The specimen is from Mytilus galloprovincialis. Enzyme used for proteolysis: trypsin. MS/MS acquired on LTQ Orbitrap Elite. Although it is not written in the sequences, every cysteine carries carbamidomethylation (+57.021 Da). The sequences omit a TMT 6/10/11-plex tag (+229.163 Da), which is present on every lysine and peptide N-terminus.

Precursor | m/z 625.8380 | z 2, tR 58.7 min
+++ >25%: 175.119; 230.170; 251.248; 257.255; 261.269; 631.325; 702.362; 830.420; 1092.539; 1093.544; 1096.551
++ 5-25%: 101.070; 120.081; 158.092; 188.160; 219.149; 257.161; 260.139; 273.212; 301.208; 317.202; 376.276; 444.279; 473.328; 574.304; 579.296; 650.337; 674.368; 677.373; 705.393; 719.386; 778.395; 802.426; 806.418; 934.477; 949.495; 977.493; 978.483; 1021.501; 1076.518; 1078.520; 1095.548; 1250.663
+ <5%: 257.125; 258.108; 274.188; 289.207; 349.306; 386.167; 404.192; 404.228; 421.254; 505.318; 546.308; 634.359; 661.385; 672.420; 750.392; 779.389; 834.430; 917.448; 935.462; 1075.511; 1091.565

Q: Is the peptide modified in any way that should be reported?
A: No, none to report.

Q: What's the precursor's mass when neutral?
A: It is 1249.661 Da, since (m/z − 1.00728) × 2 gives that value.

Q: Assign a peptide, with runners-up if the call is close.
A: SQEGAQFVR (confidence 0.99)

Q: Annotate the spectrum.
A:
| m/z | ion |
|---|---|
| 175.119 | y1 |
| 274.188 | y2 |
| 421.254 | y3 |
| 677.373 | y6 |
| 806.418 | y7 |
| 934.477 | y8 |
| 317.202 | b1 |
| 574.304 | b3 |
| 631.325 | b4 |
| 702.362 | b5 |
| 830.420 | b6 |
| 977.493 | b7 |
| 158.092 | y1-NH3 |
| 257.161 | y2-NH3 |
| 404.228 | y3-NH3 |
| 917.448 | y8-NH3 |
| 289.207 | a1 |
| 546.308 | a3 |
| 674.368 | a5 |
| 802.426 | a6 |
| 949.495 | a7 |
| 1250.663 | parent |
| 257.125 | internal GAQ |
| 258.108 | internal EGA |
| 386.167 | internal QEGA |
| 404.192 | internal GAQF |
| 101.070 | immonium Q |
| 120.081 | immonium F |
| 230.170 | tag ion |

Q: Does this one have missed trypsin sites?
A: No site was missed.

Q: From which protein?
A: Eukaryotic peptide chain release factor subunit 1 (MGAL_10B047840, A0A8B6H4V7), residues 368 to 376; it is shared, with other genes numbering 1.

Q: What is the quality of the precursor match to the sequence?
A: That is an error of -0.3 ppm, since the calculated m/z is 625.8382.